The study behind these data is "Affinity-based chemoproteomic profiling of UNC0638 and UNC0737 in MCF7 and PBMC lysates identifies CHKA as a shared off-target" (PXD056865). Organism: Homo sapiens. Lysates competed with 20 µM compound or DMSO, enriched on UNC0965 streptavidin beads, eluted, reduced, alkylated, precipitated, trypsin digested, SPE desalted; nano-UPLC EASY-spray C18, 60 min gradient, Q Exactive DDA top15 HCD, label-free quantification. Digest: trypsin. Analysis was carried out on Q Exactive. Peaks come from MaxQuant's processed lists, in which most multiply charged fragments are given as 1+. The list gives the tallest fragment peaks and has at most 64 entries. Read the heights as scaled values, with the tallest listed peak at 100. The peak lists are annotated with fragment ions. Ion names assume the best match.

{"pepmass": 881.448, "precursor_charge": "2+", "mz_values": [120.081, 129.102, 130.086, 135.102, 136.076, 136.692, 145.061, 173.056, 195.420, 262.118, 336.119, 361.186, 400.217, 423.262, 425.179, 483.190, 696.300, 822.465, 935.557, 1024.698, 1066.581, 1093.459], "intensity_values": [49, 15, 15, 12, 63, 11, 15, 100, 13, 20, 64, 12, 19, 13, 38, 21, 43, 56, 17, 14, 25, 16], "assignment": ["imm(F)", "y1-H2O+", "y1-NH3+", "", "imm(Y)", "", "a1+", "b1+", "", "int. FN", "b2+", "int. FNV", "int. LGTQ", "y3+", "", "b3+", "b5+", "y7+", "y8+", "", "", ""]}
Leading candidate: [Carbamyl]-EYFNVMLGTQLLYK [90%]
Elemental formula: C82H124N18O23S
Monoisotopic mass: 1760.8807 Da
Bonds covered: 7 of 13
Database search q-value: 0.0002
Neutral mass: 1760.881 Da
Stretches of unproven order: N4-V5, G8-L11, L12-K14